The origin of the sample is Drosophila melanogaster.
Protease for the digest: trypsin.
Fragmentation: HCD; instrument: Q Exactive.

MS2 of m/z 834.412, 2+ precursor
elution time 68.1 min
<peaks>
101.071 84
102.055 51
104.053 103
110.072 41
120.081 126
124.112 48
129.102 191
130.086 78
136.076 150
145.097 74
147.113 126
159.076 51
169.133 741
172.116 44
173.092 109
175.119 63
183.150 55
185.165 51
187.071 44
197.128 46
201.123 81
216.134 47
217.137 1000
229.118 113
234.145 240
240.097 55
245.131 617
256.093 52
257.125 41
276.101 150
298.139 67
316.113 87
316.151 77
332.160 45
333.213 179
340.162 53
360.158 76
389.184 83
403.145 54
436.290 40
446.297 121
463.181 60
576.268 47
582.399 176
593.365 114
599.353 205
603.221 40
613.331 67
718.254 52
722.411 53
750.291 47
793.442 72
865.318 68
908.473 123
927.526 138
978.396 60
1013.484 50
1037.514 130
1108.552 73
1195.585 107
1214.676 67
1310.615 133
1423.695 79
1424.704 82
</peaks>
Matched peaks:
Imm-E	102.055
Imm-M	104.053
Imm-F	120.081
y1-H2O	129.102
y1-NH3	130.086
y1	147.113
int(SA)	159.076
int(DA)	187.071
int(LD-CO)	201.123
y2-H2O	216.134
a2	217.137
int(LD)	229.118
y2	234.145
b2	245.131
int(LDS-H2O)	298.139
int(AED)	316.113
int(LDS)	316.151
y3	333.213
int(MLD)	360.158
int(DSAE)	403.145
y4	446.297
int(DAEF)	463.181
y5	593.365
y6	722.411
y7	793.442
y8	908.473
y9	1037.514
y10	1108.552
y11	1195.585
y12	1310.615
y13	1423.695
y13 iso1	1424.704
Peptide candidates:
#1 LMLDSAEDAEFIVSK | 0.99
Formula: C73H118N16O26S
Theoretical neutral mass: 1666.8124 Da
Cleavages seen: 13 of 14
Taxon: Drosophila melanogaster
Order taken from the database: L1-M2